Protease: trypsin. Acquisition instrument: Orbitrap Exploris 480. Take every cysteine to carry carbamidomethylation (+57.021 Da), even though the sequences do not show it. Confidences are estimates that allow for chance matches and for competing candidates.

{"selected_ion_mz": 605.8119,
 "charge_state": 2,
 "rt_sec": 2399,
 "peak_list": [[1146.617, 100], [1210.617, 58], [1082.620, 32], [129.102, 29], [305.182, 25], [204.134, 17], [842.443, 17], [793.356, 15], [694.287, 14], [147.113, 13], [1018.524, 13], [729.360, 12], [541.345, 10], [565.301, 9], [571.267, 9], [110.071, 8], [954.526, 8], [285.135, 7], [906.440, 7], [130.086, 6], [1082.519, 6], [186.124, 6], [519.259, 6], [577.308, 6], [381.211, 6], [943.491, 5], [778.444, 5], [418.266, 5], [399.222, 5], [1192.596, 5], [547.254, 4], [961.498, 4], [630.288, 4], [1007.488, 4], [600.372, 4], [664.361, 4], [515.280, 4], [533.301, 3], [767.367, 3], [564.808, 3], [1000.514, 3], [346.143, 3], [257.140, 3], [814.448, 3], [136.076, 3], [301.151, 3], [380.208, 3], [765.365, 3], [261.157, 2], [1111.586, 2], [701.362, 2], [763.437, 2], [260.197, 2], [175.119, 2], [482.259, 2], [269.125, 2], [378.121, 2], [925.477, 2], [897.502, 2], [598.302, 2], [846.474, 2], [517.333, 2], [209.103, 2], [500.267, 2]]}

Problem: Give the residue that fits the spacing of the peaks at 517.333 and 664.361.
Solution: The two peaks differ by 147.028; this matches methionine (M) with oxidation, residue mass 147.035.

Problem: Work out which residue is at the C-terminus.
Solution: Residue: lysine (K).

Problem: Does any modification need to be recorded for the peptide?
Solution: Yes. To be listed: oxidation on M4 and oxidation on M6.

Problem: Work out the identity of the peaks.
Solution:
ion	m/z
y1	147.113
y2	204.134
y3	305.182
y4	418.266
y5	517.333
y6	664.361
y7	763.437
y10	1082.519
b2	186.124
b3	301.151
b5	547.254
b6	694.287
b7	793.356
b8	906.440
b9	1007.488
y1-18	129.102
y1-17	130.086
y6-64	600.372
y8-64	846.474
y9-64	961.498
y10-64	1018.524
b6-64	630.288
b7-64	729.360
b8-64	842.443
b9-64	943.491
b10-64	1000.514
a5	519.259
a7	765.365
prec	1210.617

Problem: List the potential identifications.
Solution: KGDM(+15.99)VM(+15.99)VITGK [99%]

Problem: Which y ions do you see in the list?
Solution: y1, y2, y3, y4, y5, y6, y7 and y10.